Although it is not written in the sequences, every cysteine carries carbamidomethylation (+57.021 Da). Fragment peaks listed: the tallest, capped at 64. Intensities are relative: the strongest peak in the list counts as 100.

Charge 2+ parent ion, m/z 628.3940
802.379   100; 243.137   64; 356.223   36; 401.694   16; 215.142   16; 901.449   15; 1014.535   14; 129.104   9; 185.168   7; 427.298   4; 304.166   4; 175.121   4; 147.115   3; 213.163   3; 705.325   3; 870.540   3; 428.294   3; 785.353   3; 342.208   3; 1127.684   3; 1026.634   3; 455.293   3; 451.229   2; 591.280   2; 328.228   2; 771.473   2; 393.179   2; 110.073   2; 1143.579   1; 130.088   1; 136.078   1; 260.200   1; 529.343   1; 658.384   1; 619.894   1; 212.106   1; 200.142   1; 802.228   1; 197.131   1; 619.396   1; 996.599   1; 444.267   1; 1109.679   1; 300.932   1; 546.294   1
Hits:
#1 KTGVVIETPALK: probable, 90%
PTMs: none; Molecular formula: C57H102N14O17; Explained intensity: 9%; Organism: Carnobacterium maltaromaticum; Order not fixed by the main ion series: G3-V4, P9-A10
Matched peaks: 129.104 y1-H2O, 130.088 y1-NH3, 147.115 y1, 260.200 y2, 428.294 y4, 529.343 y5, 658.384 y6, 771.473 y7, 870.540 y8, 1026.634 y10, 1109.679 b11, 1127.684 y11

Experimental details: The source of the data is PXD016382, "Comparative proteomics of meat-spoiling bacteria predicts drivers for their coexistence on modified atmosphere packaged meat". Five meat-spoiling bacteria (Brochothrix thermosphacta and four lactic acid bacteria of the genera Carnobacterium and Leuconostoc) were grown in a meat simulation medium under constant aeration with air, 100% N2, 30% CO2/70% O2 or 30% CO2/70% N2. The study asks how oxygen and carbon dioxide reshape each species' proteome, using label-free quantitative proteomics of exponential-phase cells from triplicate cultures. The sample: material: bacterial cells; medium: meat simulation medium; time: exponential growth phase. The protease here was trypsin. Peptides were fragmented with HCD and the spectra were recorded on Q Exactive HF-X.